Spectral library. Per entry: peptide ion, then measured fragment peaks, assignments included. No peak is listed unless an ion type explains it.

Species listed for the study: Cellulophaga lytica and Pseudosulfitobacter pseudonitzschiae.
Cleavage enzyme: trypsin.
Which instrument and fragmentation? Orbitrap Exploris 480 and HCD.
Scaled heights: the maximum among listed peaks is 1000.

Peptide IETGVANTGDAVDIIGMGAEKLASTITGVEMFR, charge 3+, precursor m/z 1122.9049
• m/z: 175.120 Int.: 59 y1
• m/z: 215.139 Int.: 198 a2
• m/z: 230.150 Int.: 59 EK-CO internal
• m/z: 243.134 Int.: 412 b2
• m/z: 258.145 Int.: 240 EK internal
• m/z: 329.182 Int.: 103 AEK internal
• m/z: 344.183 Int.: 112 b3
• m/z: 371.229 Int.: 66 EKL internal
• m/z: 383.193 Int.: 126 b4-H2O
• m/z: 387.187 Int.: 214 ETGV internal
• m/z: 401.204 Int.: 214 b4
• m/z: 453.229 Int.: 64 y3
• m/z: 472.279 Int.: 253 a5
• m/z: 482.262 Int.: 89 b5-H2O
• m/z: 500.272 Int.: 256 b5
• m/z: 543.314 Int.: 68 a6
• m/z: 553.298 Int.: 82 b6-H2O
• m/z: 571.310 Int.: 123 b6
• m/z: 582.271 Int.: 98 y4
• m/z: 738.361 Int.: 134 y6
• m/z: 768.383 Int.: 62 b8-H2O
• m/z: 786.394 Int.: 92 b8
• m/z: 839.408 Int.: 226 y7
• m/z: 855.449 Int.: 95 y16++
• m/z: 949.480 Int.: 333 y18++
• m/z: 952.490 Int.: 118 y8
• m/z: 1006.022 Int.: 171 y19++
• m/z: 1036.526 Int.: 133 y9-NH3
• m/z: 1042.198 Int.: 62 y31+++
• m/z: 1053.540 Int.: 124 y9
• m/z: 1062.569 Int.: 189 y20++
• m/z: 1116.901 Int.: 110 parent-H2O+++
• m/z: 1120.083 Int.: 284 y21++
• m/z: 1140.571 Int.: 262 y10
• m/z: 1169.614 Int.: 181 y22++
• m/z: 1205.133 Int.: 304 y23++
• m/z: 1211.610 Int.: 289 y11
• m/z: 1262.646 Int.: 158 y24++
• m/z: 1291.159 Int.: 688 y25++
• m/z: 1324.692 Int.: 173 y12
• m/z: 1341.684 Int.: 494 y26++
• m/z: 1389.702 Int.: 65 y27-H2O++
• m/z: 1390.196 Int.: 188 y27-NH3++
• m/z: 1398.706 Int.: 680 y27++
• m/z: 1425.227 Int.: 81 y28-H2O++
• m/z: 1425.715 Int.: 233 y28-NH3++
• m/z: 1434.225 Int.: 1000 y28++
• m/z: 1452.786 Int.: 77 y13
• m/z: 1483.757 Int.: 83 y29++
• m/z: 1512.267 Int.: 119 y30++
• m/z: 1562.788 Int.: 130 y31++
• m/z: 1709.905 Int.: 68 y16
• m/z: 1897.950 Int.: 81 y18
Est. probability: 0.99

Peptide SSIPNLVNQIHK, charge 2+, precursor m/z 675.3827
• m/z: 110.071 Int.: 37 imm H
• m/z: 129.102 Int.: 94 y1-H2O
• m/z: 147.113 Int.: 78 y1
• m/z: 175.071 Int.: 59 b2
• m/z: 212.103 Int.: 174 PN internal
• m/z: 228.136 Int.: 32 NL internal
• m/z: 266.163 Int.: 30 y2-H2O
• m/z: 270.146 Int.: 149 b3-H2O
• m/z: 284.172 Int.: 97 y2
• m/z: 325.187 Int.: 113 IPN internal
• m/z: 397.257 Int.: 37 y3
• m/z: 483.279 Int.: 60 y8++
• m/z: 523.294 Int.: 139 y9-NH3++
• m/z: 531.807 Int.: 1000 y9++
• m/z: 588.350 Int.: 90 y10++
• m/z: 639.358 Int.: 179 y5
• m/z: 666.360 Int.: 65 PNLVNQ internal
• m/z: 738.426 Int.: 204 y6
• m/z: 851.510 Int.: 150 y7
• m/z: 965.553 Int.: 166 y8
• m/z: 1045.583 Int.: 61 y9-NH3
• m/z: 1062.607 Int.: 755 y9
Est. probability: 0.99

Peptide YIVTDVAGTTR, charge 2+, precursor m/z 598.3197
• m/z: 136.076 Int.: 494 imm Y
• m/z: 173.129 Int.: 57 VT-CO internal
• m/z: 175.119 Int.: 120 y1
• m/z: 201.124 Int.: 88 VT internal
• m/z: 249.160 Int.: 722 a2
• m/z: 277.155 Int.: 441 b2
• m/z: 316.150 Int.: 46 VTD internal
• m/z: 376.225 Int.: 54 b3
• m/z: 434.238 Int.: 115 y4
• m/z: 505.273 Int.: 202 y5
• m/z: 604.341 Int.: 232 y6
• m/z: 719.369 Int.: 251 y7
• m/z: 820.418 Int.: 698 y8
• m/z: 901.477 Int.: 42 y9-H2O
• m/z: 919.485 Int.: 1000 y9
Est. probability: 0.99